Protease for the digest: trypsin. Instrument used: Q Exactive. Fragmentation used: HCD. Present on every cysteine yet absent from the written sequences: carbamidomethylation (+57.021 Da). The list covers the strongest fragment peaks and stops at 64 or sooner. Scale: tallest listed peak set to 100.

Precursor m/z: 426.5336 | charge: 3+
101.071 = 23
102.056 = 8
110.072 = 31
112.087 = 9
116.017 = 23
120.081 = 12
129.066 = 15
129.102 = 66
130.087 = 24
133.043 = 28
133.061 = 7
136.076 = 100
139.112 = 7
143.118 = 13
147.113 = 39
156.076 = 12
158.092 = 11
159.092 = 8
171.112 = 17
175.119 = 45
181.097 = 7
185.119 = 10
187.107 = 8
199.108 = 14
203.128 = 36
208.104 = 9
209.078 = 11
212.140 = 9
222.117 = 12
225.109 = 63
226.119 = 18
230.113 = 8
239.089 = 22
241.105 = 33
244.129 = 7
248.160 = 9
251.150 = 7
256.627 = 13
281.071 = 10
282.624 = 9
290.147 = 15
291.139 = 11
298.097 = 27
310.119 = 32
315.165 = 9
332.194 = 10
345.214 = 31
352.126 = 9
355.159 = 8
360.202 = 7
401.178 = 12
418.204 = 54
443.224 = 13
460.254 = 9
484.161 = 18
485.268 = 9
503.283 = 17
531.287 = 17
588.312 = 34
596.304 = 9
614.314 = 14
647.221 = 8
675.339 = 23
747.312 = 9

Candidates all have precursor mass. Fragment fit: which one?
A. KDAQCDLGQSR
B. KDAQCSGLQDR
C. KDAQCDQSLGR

B, which is KDAQCSGLQDR. Matched b and y fragment ions: 6 for A, 11 for B and 6 for C.

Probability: 99%
Ions assigned: 101.07 Imm-Q, 112.09 Imm-R-NH3, 133.04 Imm-C(cam), 158.09 y1-NH3, 175.12 y1, 222.12 b4 2+, 226.12 b2-H2O, 244.13 b2, 290.15 y2, 315.17 b3, 401.18 y3-NH3, 418.20 y3, 443.22 b4, 531.29 y4, 588.31 y5, 675.34 y6, 747.31 b7